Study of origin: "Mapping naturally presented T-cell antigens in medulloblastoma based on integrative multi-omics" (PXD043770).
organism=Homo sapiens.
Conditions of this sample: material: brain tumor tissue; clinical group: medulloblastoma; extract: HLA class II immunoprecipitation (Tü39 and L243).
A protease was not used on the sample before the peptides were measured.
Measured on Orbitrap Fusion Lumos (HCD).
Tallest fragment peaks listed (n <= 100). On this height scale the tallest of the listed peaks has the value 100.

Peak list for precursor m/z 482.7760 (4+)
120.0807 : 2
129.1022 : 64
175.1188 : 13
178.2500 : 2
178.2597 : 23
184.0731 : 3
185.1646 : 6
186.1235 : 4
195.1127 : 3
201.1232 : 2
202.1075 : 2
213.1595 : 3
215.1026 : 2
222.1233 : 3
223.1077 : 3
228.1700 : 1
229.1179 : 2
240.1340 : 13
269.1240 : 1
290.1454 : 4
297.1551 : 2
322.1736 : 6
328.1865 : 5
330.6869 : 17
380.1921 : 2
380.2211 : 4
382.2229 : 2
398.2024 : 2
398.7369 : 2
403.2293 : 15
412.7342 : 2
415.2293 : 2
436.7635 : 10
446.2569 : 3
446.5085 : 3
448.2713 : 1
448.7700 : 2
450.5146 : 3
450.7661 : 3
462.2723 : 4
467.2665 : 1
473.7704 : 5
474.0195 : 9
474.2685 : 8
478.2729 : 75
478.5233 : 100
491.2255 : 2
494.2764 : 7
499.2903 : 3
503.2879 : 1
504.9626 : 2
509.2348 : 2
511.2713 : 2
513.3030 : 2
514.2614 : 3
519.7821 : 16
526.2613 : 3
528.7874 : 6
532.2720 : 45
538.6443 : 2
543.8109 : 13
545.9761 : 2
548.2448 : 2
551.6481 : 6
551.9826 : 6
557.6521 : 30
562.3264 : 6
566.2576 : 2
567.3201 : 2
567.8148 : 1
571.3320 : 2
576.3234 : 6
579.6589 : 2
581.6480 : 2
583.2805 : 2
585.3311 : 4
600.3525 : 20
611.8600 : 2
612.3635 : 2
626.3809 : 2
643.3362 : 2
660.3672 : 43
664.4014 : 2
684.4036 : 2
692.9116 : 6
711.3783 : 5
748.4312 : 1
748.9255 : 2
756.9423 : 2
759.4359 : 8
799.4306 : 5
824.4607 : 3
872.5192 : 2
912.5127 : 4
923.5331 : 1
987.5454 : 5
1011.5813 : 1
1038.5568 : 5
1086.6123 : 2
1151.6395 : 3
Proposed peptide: EKGTQGKIVDLVKELDR (secure, 99%)
Monoisotopic mass: 1927.0738 Da; Error: +0.5 ppm; Share of listed intensity explained: 73%; Backbone bonds with an ion: 16 of 16; From protein: Alpha-1-antitrypsin (SERPINA1, P01009); Location: 186-202
Peak identities: 478.5233 precursor-NH3(4+) | 478.2729 precursor-H2O(4+) | 532.2720 y4 | 660.3672 y5 | 557.6521 y15(3+) | 600.3525 y10(2+) | 330.6869 y5(2+) | 519.7821 b10-H2O(2+) | 403.2293 y3 | 543.8109 y9(2+) | 175.1188 y1 | 240.1340 b2-H2O | 436.7635 y7(2+) | 759.4359 y6 | 494.2764 y8(2+) | 692.9116 y12(2+) | 322.1736 y5-NH3(2+) | 528.7874 b10(2+) | 185.1646 internal IV-CO | 576.3234 b11-H2O(2+) | 987.5454 y8 | 328.1865 internal IVD | 711.3783 b7-H2O | 1038.5568 b10-H2O | 462.2723 y12(3+) | 585.3311 b11(2+) | 186.1235 internal KG | 290.1454 y2 | 380.2211 y6(2+) | 1151.6395 b11-H2O | 450.5146 y16(4+) | 526.2613 b5-H2O | 450.7661 y16(4+)+i | 514.2614 y4-H2O | 213.1595 internal IV | 824.4607 b8-H2O | 398.2024 b4-H2O | 538.6443 y14(3+) | 297.1551 b3-H2O | 415.2293 internal KGTQ | 201.1232 internal DL-CO | 412.7342 b8-H2O(2+) | 664.4014 y11(2+) | 583.2805 b6-H2O | 872.5192 y7 | 1086.6123 y9 | 684.4036 y12-NH3(2+) | 756.9423 y13(2+) | 229.1179 internal DL | 504.9626 y13(3+) | 643.3362 y5-NH3 | 215.1026 internal VD | 923.5331 b9-H2O | 748.4312 y13-NH3(2+) | 228.1700 internal VK